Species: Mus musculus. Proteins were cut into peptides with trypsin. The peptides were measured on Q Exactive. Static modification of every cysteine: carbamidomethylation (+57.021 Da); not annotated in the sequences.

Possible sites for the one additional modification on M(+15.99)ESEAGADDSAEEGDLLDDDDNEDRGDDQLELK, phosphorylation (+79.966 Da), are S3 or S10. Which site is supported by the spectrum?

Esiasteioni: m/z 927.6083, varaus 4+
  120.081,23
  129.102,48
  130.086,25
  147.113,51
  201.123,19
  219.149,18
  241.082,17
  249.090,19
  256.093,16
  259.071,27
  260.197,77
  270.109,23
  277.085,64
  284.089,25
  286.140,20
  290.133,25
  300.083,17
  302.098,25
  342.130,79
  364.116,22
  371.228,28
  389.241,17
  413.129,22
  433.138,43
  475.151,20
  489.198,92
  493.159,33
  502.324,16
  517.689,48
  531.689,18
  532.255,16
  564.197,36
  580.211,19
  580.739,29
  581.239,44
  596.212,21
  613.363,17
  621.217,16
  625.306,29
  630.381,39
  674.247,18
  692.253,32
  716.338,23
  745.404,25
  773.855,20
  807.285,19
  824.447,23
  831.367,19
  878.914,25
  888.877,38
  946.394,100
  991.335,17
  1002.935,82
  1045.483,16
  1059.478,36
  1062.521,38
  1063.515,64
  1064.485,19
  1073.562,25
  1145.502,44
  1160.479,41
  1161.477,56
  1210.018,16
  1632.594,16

The modification is assigned to S10: M(+15.99)ESEAGADDS(+79.97)AEEGDLLDDDDNEDRGDDQLELK. Placement on S10 fits b4 at 493.159, b5 at 564.197 and b7 at 692.253; placement on S3 does not.

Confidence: 99%
Marked peaks: 129.102 y1-H2O, 130.086 y1-NH3, 147.113 y1, 249.090 a2, 259.071 b2-H2O, 260.197 y2, 277.085 b2, 286.140 int. GDL, 302.098 int. ADD, 364.116 b3, 371.228 y3-H2O, 389.241 y3, 475.151 b4-H2O, 493.159 b4, 502.324 y4, 564.197 b5, 613.363 y5-NH3, 621.217 b6, 630.381 y5, 674.247 b7-H2O, 692.253 b7, 716.338 y12++, 745.404 y6, 773.855 y13++, 807.285 b8, 831.367 y14++, 888.877 y15++, 946.394 y16++, 991.335 b10-H3PO4, 1002.935 y17++, 1059.478 y18++, 1073.562 y9, 1145.502 y20++, 1210.018 y21++